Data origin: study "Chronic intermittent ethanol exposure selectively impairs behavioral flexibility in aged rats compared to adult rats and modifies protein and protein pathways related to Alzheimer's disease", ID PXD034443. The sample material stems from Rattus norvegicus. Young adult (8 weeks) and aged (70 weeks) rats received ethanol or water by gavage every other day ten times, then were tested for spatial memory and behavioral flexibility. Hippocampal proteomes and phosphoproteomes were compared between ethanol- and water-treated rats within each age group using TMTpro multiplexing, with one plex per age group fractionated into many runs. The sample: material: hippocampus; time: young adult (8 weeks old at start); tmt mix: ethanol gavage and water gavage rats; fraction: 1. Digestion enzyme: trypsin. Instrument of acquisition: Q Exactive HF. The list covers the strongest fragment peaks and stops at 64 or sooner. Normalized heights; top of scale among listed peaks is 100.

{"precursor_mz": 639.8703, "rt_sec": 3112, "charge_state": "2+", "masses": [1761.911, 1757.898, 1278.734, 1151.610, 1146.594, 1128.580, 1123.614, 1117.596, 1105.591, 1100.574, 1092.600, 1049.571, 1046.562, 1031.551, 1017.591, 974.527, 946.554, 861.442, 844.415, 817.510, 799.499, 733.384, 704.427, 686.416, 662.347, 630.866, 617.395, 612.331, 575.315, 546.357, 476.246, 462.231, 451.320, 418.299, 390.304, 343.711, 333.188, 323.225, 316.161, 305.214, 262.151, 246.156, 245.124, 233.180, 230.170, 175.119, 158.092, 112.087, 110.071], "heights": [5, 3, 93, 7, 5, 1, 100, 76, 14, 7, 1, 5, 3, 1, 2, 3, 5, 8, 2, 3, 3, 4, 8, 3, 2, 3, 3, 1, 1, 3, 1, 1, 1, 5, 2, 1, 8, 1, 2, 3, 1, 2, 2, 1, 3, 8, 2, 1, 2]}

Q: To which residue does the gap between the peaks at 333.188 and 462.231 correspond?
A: With a residue mass of 129.043, glutamate (E) matches the gap of 129.043.

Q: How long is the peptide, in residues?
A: It has 9 residues.

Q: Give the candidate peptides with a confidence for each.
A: (+304.21)-LQASIEASR
Match confidence: 0.99

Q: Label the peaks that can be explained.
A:
R-17 immonium 112.087
y1-17 158.092
y1 175.119
y2-17 245.124
y2 262.151
cleaved tag 305.214
y3-17 316.161
y3 333.188
a1 390.304
b1 418.299
y4 462.231
b2 546.357
y5 575.315
b3 617.395
p-18^2 630.866
y6 662.347
b4-18 686.416
b4 704.427
y7 733.384
b5-18 799.499
b5 817.510
y8-17 844.415
y8 861.442
b6 946.554
b7 1017.591
p 1278.734

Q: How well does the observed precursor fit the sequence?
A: Theoretical m/z 639.8705; mass error -0.3 ppm.

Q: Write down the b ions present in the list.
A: b1, b2, b3, b4, b5, b6 and b7.